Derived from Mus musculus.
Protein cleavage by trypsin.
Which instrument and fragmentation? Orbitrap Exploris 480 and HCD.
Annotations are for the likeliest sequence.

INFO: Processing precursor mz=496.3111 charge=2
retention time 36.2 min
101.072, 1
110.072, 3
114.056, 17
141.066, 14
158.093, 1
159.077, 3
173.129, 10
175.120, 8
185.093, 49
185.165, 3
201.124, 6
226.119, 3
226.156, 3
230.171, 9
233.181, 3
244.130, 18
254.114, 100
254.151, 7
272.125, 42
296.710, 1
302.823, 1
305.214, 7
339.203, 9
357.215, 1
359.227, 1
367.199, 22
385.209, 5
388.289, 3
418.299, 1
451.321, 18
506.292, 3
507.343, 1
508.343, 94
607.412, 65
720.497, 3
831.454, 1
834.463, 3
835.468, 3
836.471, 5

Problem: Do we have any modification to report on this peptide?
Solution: Yes, the peptide bears acetylation on the N-terminus and a TMTpro tag on K7.

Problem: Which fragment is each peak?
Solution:
254.114  b3-H2O
508.343  y2
607.412  y3
185.093  b2
272.125  b3
367.199  b4-H2O
244.130  a3
451.321  y1
114.056  b1
141.066  internal AS-H2O
173.129  internal SL-CO
305.214  whole tag
201.124  internal SL
385.209  b4
159.077  internal AS
720.497  y4
357.215  a4

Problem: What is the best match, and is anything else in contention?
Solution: [+42.0106]-AASLVGK[+304.2071], probability 99%

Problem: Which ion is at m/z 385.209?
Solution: The annotation at m/z 385.209 is b4, which stands for the first 4 residues (AASL), charge 1+.